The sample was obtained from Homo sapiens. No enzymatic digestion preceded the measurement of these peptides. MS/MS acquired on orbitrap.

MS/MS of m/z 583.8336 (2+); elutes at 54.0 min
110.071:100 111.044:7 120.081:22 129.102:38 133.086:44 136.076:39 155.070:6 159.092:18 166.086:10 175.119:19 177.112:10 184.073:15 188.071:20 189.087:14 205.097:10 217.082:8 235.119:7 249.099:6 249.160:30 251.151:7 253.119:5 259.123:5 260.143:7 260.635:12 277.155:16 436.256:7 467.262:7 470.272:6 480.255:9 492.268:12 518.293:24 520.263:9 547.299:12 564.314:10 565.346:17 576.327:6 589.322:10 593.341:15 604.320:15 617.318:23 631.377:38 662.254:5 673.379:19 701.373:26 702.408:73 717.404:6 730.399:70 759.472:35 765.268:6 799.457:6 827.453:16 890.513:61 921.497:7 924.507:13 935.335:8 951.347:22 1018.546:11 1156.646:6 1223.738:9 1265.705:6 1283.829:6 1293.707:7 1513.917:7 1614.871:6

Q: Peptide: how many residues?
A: 9 residues in total.

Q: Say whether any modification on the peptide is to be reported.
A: No, none to report.

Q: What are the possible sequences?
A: YLMKILTER [0.99]

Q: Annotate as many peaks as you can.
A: 136.08 immonium Y | 175.12 y1 | 249.16 a2 | 277.16 b2 | 518.29 y4 | 631.38 y5 | 759.47 y6 | 890.51 y7

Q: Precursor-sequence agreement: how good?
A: theoretical_mz=583.8337; error=-0.2 ppm.

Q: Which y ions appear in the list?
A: y1, y4, y5, y6 and y7.

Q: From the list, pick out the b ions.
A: b2.